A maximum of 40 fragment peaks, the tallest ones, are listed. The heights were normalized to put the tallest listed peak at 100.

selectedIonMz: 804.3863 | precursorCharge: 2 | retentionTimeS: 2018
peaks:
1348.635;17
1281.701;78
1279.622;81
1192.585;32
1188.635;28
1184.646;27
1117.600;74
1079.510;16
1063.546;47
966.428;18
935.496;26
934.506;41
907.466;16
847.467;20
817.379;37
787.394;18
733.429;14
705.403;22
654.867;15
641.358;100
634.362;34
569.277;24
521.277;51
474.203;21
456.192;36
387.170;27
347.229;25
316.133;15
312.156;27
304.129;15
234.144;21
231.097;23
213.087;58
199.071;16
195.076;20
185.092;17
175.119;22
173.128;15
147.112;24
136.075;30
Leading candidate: FLNDTSLPHSC[Propionamide]FR
Estimated confidence: unlikely
Other candidates: MRSFSEVELHNMK, unlikely
Peak annotations (best match):
m/z 817.379: y6
m/z 175.119: y1

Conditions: Organism: Homo sapiens. Sample conditions: strain: HEK-293T; material: cells; genotype: Flag empty vector; treatment: anti-Flag immunoprecipitation; time: 48 h after transfection; extract: Flag M2-agarose pull-down, SDS-PAGE. Proteins were subjected to digestion with trypsin. Mass spectrometer: Orbitrap Fusion Lumos. Fragmentation method: HCD.